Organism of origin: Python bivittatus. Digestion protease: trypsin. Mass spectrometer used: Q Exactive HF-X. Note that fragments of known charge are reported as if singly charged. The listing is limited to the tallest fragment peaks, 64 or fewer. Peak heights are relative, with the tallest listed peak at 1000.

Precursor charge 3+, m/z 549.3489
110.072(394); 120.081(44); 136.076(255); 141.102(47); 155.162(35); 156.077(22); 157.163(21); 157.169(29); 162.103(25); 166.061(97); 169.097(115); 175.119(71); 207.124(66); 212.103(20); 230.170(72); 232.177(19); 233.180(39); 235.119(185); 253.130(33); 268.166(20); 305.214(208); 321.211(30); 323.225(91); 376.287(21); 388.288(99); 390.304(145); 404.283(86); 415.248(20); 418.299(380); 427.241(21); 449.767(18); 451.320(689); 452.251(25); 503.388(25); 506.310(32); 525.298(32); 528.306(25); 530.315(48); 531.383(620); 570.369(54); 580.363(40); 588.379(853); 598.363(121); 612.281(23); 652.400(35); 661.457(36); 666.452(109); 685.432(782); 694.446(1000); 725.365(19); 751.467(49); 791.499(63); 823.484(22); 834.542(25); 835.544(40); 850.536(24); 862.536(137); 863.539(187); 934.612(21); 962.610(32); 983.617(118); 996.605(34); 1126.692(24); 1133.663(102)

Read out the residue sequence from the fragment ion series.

Taking the precursor at m/z 549.3489 with its charge of 3+, we get a neutral mass of 1645.025 Da.

y-ion series, C-terminus onward, starting at 19.018 (water plus a proton):
y1 451.320: +432.302 = K(+304.21)
y2 588.379: +137.059 = H
y3 685.432: +97.053 = P
The gap from the last y ion to the whole peptide (MH+) is 960.60, which corresponds to a gap, left open

b ions: N-terminus first, starting mass one proton (1.007):
b1 418.299: +417.292 = L/I with the terminal +304.21
b2 531.383: +113.084 = L/I
b3 694.446: +163.063 = Y
b4 791.499: +97.053 = P
b5 862.536: +71.037 = A

b 862.536 plus y 685.432 differs from the neutral mass plus two protons by 99.07 = V

Matched peptide: [TMTpro]-ILYPAVPHK[TMTpro]. Calculated mass: 1645.021 Da. The mass differences alone cannot distinguish L from I.

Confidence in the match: 0.99
Annotated peaks:
ion	m/z
immonium H	110.072
immonium Y	136.076
PA-CO internal	141.102
PA internal	169.097
PH-CO internal	207.124
PH internal	235.119
PAV internal	268.166
whole tag	305.214
a1	390.304
b1	418.299
y1	451.320
a2	503.388
b2	531.383
y2-H2O	570.369
y2	588.379
b8(2+)	598.363
a3	666.452
y3	685.432
b3	694.446
b4	791.499
a5	834.542
b5	862.536